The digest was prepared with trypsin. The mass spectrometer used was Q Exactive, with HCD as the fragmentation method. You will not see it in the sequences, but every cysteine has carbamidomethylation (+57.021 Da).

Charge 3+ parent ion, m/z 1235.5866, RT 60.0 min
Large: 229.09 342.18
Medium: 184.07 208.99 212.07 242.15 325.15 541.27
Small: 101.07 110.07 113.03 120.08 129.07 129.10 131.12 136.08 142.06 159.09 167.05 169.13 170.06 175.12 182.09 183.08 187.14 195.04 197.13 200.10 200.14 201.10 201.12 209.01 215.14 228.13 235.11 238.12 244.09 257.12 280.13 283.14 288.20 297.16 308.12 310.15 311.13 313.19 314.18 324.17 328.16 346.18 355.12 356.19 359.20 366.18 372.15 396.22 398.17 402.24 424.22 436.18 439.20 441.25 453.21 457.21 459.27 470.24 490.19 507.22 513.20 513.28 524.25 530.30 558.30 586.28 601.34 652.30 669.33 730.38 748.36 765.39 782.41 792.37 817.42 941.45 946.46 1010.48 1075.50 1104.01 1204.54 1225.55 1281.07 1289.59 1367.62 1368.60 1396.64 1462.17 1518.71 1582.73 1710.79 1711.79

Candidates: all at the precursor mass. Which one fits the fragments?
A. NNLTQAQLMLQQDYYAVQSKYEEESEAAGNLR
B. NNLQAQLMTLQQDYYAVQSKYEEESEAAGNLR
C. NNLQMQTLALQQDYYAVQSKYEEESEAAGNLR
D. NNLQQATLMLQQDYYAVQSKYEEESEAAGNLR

Result: B, NNLQAQLMTLQQDYYAVQSKYEEESEAAGNLR. b and y ions matched: 20 for A, 27 for B, 21 for C and 23 for D.

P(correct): 99%
Assigned peaks: 101.07 [immonium Q]; 129.07 [internal AG]; 136.08 [immonium Y]; 175.12 [y1]; 187.14 [internal TL-CO]; 197.13 [internal TL-H2O]; 200.10 [internal QA]; 200.14 [internal NL-CO]; 201.10 [a2]; 212.07 [b2-NH3]; 215.14 [internal TL]; 228.13 [internal NL]; 229.09 [b2]; 235.11 [internal YA]; 242.15 [internal LQ]; 244.09 [internal QD]; 257.12 [internal QQ]; 288.20 [y2]; 313.19 [internal LQA]; 314.18 [a3]; 324.17 [b3-H2O]; 325.15 [b3-NH3]; 328.16 [internal QAQ]; 342.18 [b3]; 346.18 [internal LMT]; 356.19 [internal NLQ]; 372.15 [internal QQD]; 398.17 [internal YYA]; 402.24 [y3]; 441.25 [internal LQAQ]; 453.21 [b4-NH3]; 459.27 [y4]; 470.24 [b4]; 513.20 [internal DYYA]; 513.28 [y5-NH3]; 524.25 [b5-NH3]; 530.30 [y5]; 541.27 [b5]; 601.34 [y6]; 652.30 [b6-NH3]; 669.33 [b6]; 730.38 [y7]; 748.36 [y13²⁺]; 765.39 [b7-NH3]; 782.41 [b7]; 817.42 [y8]; 946.46 [y9]; 1075.50 [y10]; 1104.01 [y19²⁺]; 1204.54 [y11]; 1225.55 [y21²⁺]; 1281.07 [y22-NH3²⁺]; 1289.59 [y22²⁺]; 1367.62 [y12]; 1396.64 [y24²⁺]; 1462.17 [y25²⁺]; 1518.71 [y26²⁺]; 1582.73 [y14]; 1710.79 [y15]; 1711.79 [y15 13C]